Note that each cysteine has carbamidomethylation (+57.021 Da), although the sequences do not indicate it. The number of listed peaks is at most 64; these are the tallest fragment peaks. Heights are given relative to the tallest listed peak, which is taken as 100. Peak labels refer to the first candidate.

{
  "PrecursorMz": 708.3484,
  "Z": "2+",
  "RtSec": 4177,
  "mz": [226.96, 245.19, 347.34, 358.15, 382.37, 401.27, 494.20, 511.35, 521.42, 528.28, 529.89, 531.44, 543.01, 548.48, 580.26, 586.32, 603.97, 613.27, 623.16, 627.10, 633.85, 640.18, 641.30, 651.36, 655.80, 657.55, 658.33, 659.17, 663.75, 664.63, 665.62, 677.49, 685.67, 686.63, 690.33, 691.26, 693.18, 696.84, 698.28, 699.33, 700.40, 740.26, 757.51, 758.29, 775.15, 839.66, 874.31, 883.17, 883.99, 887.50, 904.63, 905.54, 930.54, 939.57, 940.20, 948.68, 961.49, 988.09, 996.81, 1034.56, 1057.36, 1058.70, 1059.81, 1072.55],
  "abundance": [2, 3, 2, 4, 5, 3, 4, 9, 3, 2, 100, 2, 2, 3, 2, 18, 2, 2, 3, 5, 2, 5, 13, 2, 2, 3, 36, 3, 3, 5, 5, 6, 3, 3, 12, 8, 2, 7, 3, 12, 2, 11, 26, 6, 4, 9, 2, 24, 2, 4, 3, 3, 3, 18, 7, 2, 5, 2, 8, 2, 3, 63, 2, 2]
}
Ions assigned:
245.19 b2
358.15 b3
382.37 y3
511.35 y4
529.89 y9^2+
586.32 y10^2+
641.30 b6-H2O or y5-NH3
658.33 y5
659.17 y5 isotope
699.33 precursor-H2O^2+
740.26 b7-H2O or y6-NH3
757.51 y6
904.63 y7
961.49 y8
1034.56 b9
1058.70 y9
1059.81 y9 isotope
Best candidate: EDLPGFVFESNR[+6.0201]
Estimated probability: 0.99
Mods: a heavy SILAC label on R12; Monoisotopic mass: 1414.6824 Da; Backbone bonds with an ion: 8 of 11; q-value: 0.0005; Protein's organism: Mus musculus; Precursor neutral mass: 1414.682 Da

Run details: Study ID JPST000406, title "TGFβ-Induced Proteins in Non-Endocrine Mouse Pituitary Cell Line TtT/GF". Source species: Mus musculus. Conditions of this sample: strain: TtT/GF; material: cultured cells; silac mix: vehicle (light) and SB431542 TGFβ receptor I inhibitor (heavy); fraction: fraction 2. Proteins were subjected to digestion with trypsin. Acquisition was done on LTQ Orbitrap. The fragment scans are low resolution (about ±0.5 m/z).